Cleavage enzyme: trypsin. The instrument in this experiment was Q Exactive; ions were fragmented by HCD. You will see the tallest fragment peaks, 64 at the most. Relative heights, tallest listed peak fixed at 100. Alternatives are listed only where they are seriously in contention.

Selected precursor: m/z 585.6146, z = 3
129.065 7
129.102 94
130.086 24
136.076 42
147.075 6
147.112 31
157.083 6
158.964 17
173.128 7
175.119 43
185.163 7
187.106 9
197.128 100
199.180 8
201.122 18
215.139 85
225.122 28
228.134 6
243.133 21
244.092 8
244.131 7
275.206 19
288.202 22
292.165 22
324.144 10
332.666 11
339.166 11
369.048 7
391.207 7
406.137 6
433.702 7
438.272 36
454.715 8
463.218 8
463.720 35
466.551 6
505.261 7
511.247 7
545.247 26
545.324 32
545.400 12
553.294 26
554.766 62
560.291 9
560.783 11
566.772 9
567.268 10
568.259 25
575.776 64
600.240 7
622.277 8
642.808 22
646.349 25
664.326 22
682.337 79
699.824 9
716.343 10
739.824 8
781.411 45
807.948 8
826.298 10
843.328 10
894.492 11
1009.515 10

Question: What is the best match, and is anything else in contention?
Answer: ELNNM(+15.99)QDLVEDYKK
ID confidence: firm

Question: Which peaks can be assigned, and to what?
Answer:
ion	m/z
y1-H2O	129.102
y1-NH3	130.086
imm Y	136.076
y1	147.112
a2	215.139
b2-H2O	225.122
internal LN	228.134
b2	243.133
internal QD	244.092
y2	275.206
internal YK	292.165
y5-H2O 2+	332.666
b3-H2O	339.166
y6 2+	391.207
y3	438.272
y8 2+	505.261
y4	553.294
y9-H2O 2+	560.291
b5-H2O	600.240
y10 2+	642.808
y5-H2O	664.326
y5	682.337
y11 2+	699.824
y6	781.411
b7-H2O	843.328
y7	894.492
y8	1009.515

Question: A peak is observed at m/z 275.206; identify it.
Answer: What appears at m/z 275.206 is y2, namely the last 2 residues (KK), charge 1+.

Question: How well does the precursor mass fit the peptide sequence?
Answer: Error +1.5 ppm vs. calculated m/z 585.6137.

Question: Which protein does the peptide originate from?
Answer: Keratin, type II cytoskeletal 2 epidermal (KRT2, P35908, Homo sapiens), residues 253 to 266.